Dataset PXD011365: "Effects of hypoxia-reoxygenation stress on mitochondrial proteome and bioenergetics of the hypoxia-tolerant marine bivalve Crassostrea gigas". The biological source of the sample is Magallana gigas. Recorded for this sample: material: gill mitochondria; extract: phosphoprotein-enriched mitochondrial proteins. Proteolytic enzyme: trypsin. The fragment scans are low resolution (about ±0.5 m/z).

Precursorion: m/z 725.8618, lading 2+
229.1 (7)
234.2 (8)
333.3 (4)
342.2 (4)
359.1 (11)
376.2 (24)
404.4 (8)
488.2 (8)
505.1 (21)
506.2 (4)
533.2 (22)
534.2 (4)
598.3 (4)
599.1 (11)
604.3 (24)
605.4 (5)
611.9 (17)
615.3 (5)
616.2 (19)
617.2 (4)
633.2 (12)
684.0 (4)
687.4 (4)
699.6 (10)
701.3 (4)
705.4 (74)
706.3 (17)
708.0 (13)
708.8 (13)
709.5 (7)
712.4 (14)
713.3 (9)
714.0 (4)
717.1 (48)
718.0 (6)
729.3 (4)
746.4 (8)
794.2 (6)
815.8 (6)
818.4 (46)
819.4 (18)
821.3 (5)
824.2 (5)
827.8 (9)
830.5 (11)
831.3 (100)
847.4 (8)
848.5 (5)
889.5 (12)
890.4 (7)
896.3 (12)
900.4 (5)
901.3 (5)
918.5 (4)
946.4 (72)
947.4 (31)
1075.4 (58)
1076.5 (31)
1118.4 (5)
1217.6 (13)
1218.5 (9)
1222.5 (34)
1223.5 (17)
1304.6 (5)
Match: NNFEGAITAEAVSK (99%)
Theoretical neutral mass: 1449.7100 Da; Mass error: -0.6 ppm; Intensity explained: 73%
Peaks accounted for: 234.2 is y2 +SK, 333.3 is y3 +V, 404.4 is y4 +A, 533.2 is y5 +E, 604.3 is y6 +A, 705.4 is y7 +T, 818.4 is y8 +I, 889.5 is y9 +A, 946.4 is y10 +G, 1075.4 is y11 +E, 1222.5 is y12 +F, 611.9 is y12²⁺, 229.1 is b2 +NN, 376.2 is b3 +F, 505.1 is b4 +E, 633.2 is b6 +GA, 746.4 is b7 +I, 847.4 is b8 +T, 918.5 is b9 +A, 1118.4 is b11 +EA, 1217.6 is b12 +V, 1304.6 is b13 +S, 687.4 is y7-H2O, 359.1 is b3-NH3, 488.2 is b4-NH3, 615.3 is b6-H2O, 616.2 is b6-NH3, 729.3 is b7-NH3, 900.4 is b9-H2O, 901.3 is b9-NH3, 717.1 is precursor-H2O²⁺, 506.2 is b4+i, 617.2 is b6-NH3+i, 706.3 is y7+i, 819.4 is y8+i, 848.5 is b8+i, 947.4 is y10+i, 1076.5 is y11+i, 1218.5 is b12+i, 1223.5 is y12+i